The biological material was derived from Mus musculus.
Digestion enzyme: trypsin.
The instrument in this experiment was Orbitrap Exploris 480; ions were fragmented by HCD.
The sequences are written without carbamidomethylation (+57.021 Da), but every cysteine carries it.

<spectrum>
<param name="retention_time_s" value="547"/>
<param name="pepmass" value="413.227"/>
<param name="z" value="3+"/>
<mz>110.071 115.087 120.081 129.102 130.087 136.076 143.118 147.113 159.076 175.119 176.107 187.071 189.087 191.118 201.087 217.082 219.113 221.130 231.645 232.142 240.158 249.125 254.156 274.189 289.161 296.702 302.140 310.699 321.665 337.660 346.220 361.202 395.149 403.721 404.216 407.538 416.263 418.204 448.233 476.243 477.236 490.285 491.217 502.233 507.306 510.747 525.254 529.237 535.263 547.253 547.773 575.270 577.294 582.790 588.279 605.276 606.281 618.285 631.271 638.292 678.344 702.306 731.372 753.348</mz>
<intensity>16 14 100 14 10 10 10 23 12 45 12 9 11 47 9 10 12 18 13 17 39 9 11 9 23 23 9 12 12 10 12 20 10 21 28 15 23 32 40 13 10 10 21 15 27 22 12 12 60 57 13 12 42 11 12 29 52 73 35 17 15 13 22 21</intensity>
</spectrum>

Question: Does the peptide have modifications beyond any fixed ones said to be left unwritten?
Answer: No, there is none to report.

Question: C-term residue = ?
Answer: Arginine (R)

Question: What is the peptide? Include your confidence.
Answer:
1. KAHGLLAEENR - 0.99

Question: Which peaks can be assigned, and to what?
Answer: 175.119 y1 | 289.161 y2 | 418.204 y3 | 547.253 y4 | 618.285 y5 | 731.372 y6 | 507.306 b5 | 254.156 b5++ | 310.699 b6++ | 346.220 b7++ | 529.237 y4-H2O | 490.285 b5-NH3 | 110.071 Imm-H
Another precursor seems to contribute: SEREEASSWR (3+), giving 217.082 b2 | 361.202 y2 | 448.233 y3 | 535.263 y4 | 631.271 b5 | 702.306 b6